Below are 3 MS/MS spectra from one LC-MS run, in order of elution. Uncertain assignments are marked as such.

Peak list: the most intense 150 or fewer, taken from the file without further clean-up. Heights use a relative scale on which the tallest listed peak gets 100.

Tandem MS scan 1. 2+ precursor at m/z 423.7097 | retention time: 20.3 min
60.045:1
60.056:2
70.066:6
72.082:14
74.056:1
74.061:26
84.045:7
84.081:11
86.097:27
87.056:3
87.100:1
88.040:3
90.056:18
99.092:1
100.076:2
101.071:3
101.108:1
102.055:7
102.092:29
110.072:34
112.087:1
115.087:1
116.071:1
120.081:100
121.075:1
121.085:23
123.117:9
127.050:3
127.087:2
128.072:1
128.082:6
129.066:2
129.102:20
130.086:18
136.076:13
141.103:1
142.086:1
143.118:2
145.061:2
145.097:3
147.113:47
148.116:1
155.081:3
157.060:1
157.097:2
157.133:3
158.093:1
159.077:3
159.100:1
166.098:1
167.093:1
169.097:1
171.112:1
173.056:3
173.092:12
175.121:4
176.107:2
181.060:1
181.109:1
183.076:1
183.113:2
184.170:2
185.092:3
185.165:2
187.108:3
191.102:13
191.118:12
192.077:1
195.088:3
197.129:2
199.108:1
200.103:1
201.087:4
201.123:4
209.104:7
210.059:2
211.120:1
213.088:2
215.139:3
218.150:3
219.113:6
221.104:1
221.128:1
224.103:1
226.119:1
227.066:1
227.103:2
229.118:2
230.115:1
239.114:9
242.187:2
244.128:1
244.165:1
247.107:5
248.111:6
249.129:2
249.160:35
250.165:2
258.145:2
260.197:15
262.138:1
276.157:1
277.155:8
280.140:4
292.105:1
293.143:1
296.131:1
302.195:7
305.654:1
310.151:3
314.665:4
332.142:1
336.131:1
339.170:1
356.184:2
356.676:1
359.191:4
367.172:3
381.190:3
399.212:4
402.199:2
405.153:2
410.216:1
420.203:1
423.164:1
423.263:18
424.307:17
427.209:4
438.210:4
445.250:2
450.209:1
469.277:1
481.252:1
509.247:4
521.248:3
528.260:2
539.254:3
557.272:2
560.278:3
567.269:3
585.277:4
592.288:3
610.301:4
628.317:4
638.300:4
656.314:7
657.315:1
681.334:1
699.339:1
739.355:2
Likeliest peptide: FAAHTGATA (90%)
Matched intensity: 38%
Protein's organism: Caenorhabditis elegans
Order not shown by the fragments: none
Labelled peaks: 90.056 -> y1, 191.102 -> y2, 262.138 -> y3, 420.203 -> y5, 557.272 -> y6, 699.339 -> y8, 219.113 -> b2, 427.209 -> b4, 528.260 -> b5, 585.277 -> b6, 293.143 -> b6²⁺, 656.314 -> b7, 173.092 -> y2-H2O, 244.128 -> y3-H2O, 402.199 -> y5-H2O, 539.254 -> y6-H2O, 610.301 -> y7-H2O, 305.654 -> y7-H2O²⁺, 681.334 -> y8-H2O, 567.269 -> b6-H2O, 638.300 -> b7-H2O, 739.355 -> b8-H2O, 191.118 -> a2, 399.212 -> a4, 628.317 -> a7, 230.115 -> int(TGA), 280.140 -> int(AAH), 310.151 -> int(AHT), 367.172 -> int(AHTG), 381.190 -> int(AAHT), 74.061 -> T immonium, 110.072 -> H immonium, 120.081 -> F immonium, 121.085 -> F immonium isotope, 657.315 -> b7 isotope

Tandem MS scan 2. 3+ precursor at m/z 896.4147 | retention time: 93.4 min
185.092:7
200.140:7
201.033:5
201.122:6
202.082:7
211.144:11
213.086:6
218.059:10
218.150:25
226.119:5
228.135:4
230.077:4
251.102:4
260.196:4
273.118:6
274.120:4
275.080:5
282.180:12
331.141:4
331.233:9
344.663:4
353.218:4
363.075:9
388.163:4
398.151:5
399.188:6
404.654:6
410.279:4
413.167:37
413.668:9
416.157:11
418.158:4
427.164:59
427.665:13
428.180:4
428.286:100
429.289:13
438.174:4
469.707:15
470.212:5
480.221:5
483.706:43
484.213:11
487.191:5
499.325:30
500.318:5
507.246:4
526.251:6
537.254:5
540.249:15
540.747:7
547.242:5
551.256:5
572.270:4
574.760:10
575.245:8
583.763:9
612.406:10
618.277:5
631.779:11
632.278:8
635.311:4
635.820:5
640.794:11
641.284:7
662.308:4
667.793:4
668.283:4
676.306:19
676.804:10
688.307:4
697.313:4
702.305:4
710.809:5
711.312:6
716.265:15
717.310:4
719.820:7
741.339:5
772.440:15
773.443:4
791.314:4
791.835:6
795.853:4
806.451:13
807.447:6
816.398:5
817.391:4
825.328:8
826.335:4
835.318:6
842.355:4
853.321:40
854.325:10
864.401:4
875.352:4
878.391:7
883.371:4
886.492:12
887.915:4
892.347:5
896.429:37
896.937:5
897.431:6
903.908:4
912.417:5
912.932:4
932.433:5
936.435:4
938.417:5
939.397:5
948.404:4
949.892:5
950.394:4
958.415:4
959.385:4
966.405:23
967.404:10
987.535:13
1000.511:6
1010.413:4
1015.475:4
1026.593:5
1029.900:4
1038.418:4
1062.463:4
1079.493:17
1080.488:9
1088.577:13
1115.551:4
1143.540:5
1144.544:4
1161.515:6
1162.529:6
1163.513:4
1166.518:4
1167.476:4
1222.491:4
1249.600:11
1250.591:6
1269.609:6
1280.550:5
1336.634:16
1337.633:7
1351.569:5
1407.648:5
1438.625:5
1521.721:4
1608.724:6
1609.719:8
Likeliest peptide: not identified

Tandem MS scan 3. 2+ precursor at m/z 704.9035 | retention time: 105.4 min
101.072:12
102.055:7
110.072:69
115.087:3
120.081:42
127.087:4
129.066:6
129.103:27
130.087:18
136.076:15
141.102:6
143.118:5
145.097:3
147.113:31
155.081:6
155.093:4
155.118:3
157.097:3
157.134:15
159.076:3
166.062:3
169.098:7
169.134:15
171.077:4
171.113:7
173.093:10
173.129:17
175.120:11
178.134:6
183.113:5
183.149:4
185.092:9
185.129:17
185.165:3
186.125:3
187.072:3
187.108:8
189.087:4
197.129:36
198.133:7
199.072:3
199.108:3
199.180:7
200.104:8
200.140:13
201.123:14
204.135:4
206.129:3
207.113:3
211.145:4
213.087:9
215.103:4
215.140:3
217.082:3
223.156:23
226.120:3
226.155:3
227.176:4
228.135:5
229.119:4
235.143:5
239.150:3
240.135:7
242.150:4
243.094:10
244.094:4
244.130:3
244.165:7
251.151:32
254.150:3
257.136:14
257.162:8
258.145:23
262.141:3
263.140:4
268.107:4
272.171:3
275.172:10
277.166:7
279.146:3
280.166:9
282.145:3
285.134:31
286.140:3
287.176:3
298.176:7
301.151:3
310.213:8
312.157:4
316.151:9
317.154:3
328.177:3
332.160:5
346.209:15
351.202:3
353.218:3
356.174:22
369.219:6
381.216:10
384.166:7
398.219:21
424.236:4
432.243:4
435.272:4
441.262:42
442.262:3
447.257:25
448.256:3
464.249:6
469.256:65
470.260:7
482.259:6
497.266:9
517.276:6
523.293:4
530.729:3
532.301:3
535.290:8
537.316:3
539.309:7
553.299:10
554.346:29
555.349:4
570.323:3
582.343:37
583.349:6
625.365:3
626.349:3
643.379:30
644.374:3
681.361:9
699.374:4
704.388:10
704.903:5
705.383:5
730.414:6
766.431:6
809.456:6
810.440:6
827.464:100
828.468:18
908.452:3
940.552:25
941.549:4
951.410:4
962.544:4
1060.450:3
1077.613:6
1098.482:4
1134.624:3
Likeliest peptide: IAFHLPSPVTAQK (99%)
Matched intensity: 72%
Protein's organism: Caenorhabditis elegans
Order not shown by the fragments: I1-A2
Labelled peaks: 147.113 -> y1, 275.172 -> y2, 346.209 -> y3, 447.257 -> y4, 643.379 -> y6, 730.414 -> y7, 827.464 -> y8, 940.552 -> y9, 1077.613 -> y10, 539.309 -> y10²⁺, 185.129 -> b2, 469.256 -> b4, 582.343 -> b5, 766.431 -> b7, 432.243 -> b8²⁺, 962.544 -> b9, 532.301 -> b10²⁺, 1134.624 -> b11, 129.103 -> y1-H2O, 130.087 -> y1-NH3, 257.162 -> y2-H2O, 258.145 -> y2-NH3, 625.365 -> y6-H2O, 626.349 -> y6-NH3, 809.456 -> y8-H2O, 810.440 -> y8-NH3, 523.293 -> b10-H2O²⁺, 157.134 -> a2, 441.262 -> a4, 554.346 -> a5, 704.903 -> precursor²⁺, 145.097 -> int(TA-CO), 155.081 -> int(TA-H2O), 157.097 -> int(PS-CO), 169.134 -> int(PV-CO), 173.093 -> int(TA), 173.129 -> int(VT-CO), 183.113 -> int(VT-H2O), 183.149 -> int(LP-CO), 185.092 -> int(PS), 197.129 -> int(PV), 200.104 -> int(AQ), 201.123 -> int(VT), 211.145 -> int(LP), 223.156 -> int(HL-CO), 251.151 -> int(HL), 280.166 -> int(LPS-H2O), 282.145 -> int(PSP), 285.134 -> int(FH), 298.176 -> int(LPS), 301.151 -> int(TAQ), 356.174 -> int(AFH), 381.216 -> int(PSPV), 398.219 -> int(FHL), 482.259 -> int(PSPVT), 553.299 -> int(PSPVTA), 101.072 -> Q immonium, 110.072 -> H immonium, 120.081 -> F immonium, 198.133 -> int(PV) isotope, 286.140 -> int(FH) isotope, 442.262 -> a4 isotope, 448.256 -> y4 isotope, 470.260 -> b4 isotope, 555.349 -> a5 isotope, 583.349 -> b5 isotope, 828.468 -> y8 isotope, 941.549 -> y9 isotope

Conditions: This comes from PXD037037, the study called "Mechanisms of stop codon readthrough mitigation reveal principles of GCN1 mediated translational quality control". The study covers Caenorhabditis elegans and Homo sapiens. The proteins had been digested by trypsin. MS2 spectra: HCD, acquired on Q Exactive HF.